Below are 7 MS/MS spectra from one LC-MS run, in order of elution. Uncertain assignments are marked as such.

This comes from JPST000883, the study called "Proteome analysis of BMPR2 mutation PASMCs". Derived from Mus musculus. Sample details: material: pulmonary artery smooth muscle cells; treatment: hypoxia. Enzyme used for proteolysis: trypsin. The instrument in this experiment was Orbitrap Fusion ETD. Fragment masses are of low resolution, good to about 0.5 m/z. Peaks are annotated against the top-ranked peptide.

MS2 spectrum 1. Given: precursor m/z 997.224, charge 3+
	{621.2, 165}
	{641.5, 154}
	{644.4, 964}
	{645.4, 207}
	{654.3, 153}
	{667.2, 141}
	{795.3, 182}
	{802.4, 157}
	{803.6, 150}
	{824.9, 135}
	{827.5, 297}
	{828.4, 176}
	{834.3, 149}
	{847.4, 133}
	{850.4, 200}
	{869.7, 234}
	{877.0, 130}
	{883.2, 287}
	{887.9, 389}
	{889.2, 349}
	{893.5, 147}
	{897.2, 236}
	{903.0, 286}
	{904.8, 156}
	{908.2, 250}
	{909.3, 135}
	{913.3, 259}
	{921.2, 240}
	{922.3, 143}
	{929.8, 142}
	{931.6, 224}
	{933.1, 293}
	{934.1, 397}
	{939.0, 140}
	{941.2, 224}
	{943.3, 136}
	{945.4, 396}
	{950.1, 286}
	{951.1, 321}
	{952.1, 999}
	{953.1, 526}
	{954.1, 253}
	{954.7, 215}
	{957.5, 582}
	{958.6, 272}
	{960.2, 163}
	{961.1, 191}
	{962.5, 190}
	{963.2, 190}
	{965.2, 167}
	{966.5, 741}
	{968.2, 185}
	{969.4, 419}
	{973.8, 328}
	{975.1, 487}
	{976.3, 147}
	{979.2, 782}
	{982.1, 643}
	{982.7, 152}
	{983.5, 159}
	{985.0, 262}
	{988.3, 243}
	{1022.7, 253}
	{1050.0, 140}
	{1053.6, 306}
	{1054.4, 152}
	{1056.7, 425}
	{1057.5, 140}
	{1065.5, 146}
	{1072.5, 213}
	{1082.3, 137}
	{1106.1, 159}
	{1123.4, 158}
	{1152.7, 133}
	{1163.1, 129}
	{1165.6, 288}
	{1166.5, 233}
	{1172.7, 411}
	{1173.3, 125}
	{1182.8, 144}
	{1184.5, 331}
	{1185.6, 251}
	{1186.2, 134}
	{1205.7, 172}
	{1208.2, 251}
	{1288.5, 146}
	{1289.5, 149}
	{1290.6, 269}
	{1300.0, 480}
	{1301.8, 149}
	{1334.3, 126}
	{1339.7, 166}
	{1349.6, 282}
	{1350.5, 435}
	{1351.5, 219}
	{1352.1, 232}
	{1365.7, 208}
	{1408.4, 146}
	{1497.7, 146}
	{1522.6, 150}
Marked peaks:
y10 1053.6
y19²⁺ 903.0
b9 1056.7
b10 1184.5
b17²⁺ 904.8
b18²⁺ 933.1
b23²⁺ 1165.6
b26²⁺ 1301.8
y14 or b12-NH3 1365.7
y10 13C 1054.4
b10 13C 1185.6
Sequence: KPVRPHIVEKPTPSGPSGAAHVSGSQIVR isolated at M+1 - very high
Neutral mass: 2988.650 Da (M+1 peak)

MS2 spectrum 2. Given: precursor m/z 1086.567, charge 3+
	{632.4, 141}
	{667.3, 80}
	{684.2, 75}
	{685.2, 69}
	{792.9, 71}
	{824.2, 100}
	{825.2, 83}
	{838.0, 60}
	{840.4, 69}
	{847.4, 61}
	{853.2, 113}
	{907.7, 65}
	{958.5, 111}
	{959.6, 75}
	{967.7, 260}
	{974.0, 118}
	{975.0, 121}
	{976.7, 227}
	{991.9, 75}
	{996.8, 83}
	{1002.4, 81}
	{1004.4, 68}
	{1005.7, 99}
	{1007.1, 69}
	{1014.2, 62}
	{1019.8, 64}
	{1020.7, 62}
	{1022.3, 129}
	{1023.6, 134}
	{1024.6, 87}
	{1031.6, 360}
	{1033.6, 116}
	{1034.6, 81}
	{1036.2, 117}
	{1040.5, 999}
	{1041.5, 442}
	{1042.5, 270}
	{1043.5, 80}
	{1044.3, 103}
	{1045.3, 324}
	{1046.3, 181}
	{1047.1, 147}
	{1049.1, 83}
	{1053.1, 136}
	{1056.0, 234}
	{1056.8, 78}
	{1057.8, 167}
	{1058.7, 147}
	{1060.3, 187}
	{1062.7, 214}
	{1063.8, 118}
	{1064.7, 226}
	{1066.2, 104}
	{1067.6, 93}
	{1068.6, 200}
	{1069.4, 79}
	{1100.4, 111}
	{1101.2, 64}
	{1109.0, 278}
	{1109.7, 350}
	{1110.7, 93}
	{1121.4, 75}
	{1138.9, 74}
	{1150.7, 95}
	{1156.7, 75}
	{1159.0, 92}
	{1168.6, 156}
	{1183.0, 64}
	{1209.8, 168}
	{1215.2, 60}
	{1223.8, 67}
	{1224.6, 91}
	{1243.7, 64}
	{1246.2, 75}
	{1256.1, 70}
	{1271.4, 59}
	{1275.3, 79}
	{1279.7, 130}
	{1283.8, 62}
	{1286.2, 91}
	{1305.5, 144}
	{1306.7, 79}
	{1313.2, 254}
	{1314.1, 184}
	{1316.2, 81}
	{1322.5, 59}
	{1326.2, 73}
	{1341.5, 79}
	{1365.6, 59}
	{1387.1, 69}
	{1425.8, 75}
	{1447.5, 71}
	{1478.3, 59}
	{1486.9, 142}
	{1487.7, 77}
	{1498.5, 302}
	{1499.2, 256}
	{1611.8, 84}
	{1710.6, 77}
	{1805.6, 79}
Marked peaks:
y6 632.4
y10 1040.5
y11 1168.6
y12 1305.5
y19²⁺ 1031.6
y27²⁺ 1486.9
b7 840.4
b12 1365.6
b15 1710.6
b17²⁺ 976.7
b18²⁺ 1045.3
b19²⁺ 1109.0
b23²⁺ 1313.2
b27²⁺ 1498.5
b18-H2O²⁺ 1036.2
y10 13C 1041.5
y12 13C 1306.7
Sequence: KRPEVTEPEEVASEEKLHKPPVDVGVDSR isolated at M+1 - high
Neutral mass: 3256.679 Da (M+1 peak)

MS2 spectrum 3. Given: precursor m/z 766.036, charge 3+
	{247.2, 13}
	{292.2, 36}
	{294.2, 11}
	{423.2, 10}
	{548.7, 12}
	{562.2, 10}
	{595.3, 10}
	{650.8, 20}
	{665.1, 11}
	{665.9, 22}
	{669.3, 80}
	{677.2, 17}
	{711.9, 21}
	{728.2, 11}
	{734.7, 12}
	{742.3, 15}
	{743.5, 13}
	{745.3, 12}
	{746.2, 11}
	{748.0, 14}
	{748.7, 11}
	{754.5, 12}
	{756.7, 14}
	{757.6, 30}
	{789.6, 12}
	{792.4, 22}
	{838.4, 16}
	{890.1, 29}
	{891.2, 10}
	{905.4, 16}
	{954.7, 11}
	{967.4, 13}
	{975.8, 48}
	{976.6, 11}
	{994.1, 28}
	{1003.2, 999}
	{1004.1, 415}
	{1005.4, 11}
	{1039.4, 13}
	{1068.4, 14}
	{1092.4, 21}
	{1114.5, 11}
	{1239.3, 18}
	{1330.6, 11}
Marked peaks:
y6 792.4
y15²⁺ 890.1
y17²⁺ 1003.2
y17³⁺ 669.3
y18³⁺ 711.9
b2 292.2
y17-H2O²⁺ 994.1
Sequence: YKPESDELTAEKITEFCHR - high
Neutral mass: 2295.086 Da

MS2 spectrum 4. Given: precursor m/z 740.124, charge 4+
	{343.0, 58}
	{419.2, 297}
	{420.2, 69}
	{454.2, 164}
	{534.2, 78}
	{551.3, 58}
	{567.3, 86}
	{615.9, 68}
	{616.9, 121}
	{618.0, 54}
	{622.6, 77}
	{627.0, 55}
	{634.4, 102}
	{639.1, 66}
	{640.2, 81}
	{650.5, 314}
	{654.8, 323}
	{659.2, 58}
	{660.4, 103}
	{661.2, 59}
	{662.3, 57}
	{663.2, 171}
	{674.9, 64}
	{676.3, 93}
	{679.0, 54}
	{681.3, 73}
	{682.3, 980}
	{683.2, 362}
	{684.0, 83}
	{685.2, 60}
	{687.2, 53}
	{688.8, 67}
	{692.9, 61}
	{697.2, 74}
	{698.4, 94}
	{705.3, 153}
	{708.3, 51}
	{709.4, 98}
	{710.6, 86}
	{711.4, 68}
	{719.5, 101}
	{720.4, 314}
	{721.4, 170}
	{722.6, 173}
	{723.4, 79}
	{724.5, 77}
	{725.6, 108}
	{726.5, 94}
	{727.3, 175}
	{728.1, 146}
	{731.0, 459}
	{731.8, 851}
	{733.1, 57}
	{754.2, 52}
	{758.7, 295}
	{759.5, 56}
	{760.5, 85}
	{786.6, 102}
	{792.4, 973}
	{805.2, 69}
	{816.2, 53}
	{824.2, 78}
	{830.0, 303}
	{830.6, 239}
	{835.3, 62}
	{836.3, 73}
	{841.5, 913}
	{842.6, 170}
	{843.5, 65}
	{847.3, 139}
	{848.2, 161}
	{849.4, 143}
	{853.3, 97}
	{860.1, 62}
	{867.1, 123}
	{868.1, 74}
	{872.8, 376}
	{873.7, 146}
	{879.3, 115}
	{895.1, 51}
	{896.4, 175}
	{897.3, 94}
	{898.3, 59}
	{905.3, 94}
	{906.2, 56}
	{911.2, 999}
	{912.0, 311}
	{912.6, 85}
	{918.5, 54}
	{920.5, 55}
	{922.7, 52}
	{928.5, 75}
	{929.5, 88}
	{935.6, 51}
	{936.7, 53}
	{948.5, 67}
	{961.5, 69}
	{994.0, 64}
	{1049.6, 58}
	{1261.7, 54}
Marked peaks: none
Sequence: unknown
Neutral mass: 2956.467 Da

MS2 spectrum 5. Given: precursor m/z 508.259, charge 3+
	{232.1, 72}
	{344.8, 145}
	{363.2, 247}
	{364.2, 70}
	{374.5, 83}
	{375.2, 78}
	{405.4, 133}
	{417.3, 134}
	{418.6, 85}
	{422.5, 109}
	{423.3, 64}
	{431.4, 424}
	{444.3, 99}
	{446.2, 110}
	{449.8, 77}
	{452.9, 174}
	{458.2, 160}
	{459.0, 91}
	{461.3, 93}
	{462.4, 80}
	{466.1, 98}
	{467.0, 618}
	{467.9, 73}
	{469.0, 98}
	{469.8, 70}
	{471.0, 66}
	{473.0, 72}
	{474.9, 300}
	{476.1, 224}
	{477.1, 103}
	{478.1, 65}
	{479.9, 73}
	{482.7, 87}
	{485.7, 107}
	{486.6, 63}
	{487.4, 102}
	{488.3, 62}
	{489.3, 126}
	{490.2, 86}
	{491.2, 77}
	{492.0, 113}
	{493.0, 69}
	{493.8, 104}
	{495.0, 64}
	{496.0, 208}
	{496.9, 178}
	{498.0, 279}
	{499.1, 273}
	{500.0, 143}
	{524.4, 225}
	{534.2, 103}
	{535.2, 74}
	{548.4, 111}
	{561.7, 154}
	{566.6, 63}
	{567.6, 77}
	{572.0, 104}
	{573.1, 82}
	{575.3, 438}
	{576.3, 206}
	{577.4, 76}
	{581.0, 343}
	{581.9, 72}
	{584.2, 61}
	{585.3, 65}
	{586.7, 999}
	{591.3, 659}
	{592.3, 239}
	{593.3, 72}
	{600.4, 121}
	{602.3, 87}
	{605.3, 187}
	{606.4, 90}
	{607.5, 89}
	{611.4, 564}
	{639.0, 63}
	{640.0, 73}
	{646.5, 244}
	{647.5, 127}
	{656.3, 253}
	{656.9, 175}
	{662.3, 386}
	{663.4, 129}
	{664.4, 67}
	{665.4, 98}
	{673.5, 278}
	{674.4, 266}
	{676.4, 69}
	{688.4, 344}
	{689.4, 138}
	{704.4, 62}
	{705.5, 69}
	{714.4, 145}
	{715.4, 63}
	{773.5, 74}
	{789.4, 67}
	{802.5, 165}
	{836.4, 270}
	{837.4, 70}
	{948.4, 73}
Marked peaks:
y2 232.1
y3 363.2
y5 591.3
y6 662.3
y7²⁺ 405.4
b6 600.4
b7 714.4
b8²⁺ 431.4
b9²⁺ 467.0
b10²⁺ 524.4
b11²⁺ 581.0
b12²⁺ 646.5
y3 13C 364.2
y5 13C 592.3
y6 13C 663.4
b7 13C 715.4
Sequence: VRACGLNFADLMGR - very high
Neutral mass: 1521.755 Da

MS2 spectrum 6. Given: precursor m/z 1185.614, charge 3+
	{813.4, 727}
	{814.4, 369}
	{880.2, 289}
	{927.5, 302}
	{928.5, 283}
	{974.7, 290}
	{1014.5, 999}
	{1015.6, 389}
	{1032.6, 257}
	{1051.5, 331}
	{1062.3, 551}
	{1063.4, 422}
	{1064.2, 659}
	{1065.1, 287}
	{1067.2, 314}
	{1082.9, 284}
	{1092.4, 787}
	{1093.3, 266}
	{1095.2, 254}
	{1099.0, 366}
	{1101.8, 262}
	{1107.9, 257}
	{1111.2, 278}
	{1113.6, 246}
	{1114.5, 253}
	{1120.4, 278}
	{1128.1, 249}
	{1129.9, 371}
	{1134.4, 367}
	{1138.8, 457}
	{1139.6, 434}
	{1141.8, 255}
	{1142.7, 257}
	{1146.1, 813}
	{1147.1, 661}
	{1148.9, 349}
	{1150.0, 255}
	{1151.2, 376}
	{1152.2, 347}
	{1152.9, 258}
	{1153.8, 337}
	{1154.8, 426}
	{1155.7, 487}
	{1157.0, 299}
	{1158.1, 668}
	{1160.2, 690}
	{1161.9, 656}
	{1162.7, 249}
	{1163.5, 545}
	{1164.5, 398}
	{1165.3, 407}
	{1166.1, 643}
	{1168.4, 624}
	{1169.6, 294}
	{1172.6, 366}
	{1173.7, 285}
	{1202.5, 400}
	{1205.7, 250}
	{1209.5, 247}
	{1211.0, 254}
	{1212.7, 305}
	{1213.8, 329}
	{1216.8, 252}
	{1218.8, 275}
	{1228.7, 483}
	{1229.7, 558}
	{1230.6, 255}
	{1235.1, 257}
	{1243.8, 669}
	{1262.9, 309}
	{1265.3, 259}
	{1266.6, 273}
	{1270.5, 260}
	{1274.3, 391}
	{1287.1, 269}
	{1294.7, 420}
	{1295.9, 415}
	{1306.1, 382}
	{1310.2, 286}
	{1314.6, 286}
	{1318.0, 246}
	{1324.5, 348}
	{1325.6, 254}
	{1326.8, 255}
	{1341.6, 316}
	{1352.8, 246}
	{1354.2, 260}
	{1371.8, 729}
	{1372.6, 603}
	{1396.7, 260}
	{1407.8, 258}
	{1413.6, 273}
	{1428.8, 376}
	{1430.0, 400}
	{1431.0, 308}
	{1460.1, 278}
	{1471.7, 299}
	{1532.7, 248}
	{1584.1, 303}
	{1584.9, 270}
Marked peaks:
y8 813.4
y9 927.5
y10 1014.5
y11 1113.6
y12 1228.7
y13 1341.6
y21²⁺ 1092.4
y24²⁺ 1266.6
b13 1428.8
b21²⁺ 1163.5
b24²⁺ or y25-H2O²⁺ 1314.6
y8 13C 814.4
y10 13C 1015.6
Sequence: LITKPQNLNDAYGPPSNFLEIDVSNPQTVGVGR isolated at M+1 - very low / LITKPQNLN(+0.98)DAYGPPSNFLEIDVSNPQTVGVGR - very low / LITKPQN(+0.98)LNDAYGPPSNFLEIDVSNPQTVGVGR - very low / LITKPQNLNDAYGPPSN(+0.98)FLEIDVSNPQTVGVGR - very low
Neutral mass: 3553.820 Da (M+1 peak)

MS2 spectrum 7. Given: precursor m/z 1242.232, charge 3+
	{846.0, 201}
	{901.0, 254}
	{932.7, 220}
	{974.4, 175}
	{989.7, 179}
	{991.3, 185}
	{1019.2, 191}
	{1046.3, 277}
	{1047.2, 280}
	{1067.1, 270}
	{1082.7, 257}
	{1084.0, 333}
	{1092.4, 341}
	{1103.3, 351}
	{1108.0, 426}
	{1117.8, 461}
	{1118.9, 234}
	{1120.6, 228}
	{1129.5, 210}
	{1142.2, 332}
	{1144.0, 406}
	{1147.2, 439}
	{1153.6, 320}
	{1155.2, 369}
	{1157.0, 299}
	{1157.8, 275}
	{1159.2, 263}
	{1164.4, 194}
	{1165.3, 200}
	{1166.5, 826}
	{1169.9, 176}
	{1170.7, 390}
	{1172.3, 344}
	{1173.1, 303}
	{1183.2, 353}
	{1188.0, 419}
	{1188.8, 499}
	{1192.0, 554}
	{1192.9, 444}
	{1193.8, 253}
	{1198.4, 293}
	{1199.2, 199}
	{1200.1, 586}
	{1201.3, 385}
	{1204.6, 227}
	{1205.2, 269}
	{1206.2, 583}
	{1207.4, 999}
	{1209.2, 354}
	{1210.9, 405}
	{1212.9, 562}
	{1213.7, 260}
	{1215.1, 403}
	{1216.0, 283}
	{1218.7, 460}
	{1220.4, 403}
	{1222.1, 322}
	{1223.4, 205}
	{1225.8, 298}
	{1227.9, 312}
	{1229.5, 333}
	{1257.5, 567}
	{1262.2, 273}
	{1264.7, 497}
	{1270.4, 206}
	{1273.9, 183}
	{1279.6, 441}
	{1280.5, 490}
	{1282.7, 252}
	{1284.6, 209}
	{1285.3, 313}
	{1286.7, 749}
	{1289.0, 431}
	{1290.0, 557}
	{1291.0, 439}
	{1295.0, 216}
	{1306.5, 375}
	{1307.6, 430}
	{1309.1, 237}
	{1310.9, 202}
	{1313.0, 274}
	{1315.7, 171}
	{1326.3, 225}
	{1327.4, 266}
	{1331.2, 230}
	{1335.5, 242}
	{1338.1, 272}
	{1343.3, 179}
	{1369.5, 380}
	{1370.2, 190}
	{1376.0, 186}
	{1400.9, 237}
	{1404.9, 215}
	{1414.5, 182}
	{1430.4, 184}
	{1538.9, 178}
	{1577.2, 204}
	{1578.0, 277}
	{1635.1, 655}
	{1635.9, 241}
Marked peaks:
y17²⁺ 989.7
y22²⁺ 1289.0
y23²⁺ 1369.5
y27²⁺ 1635.1
b9-H2O 1129.5
y18²⁺ or b18²⁺ 1046.3
Sequence: QVEVDC(+57.02)QQC(+57.02)MLEILDTAGTEQFTAMRDLYMK isolated at M+1 - very low
Neutral mass: 3723.674 Da (M+1 peak)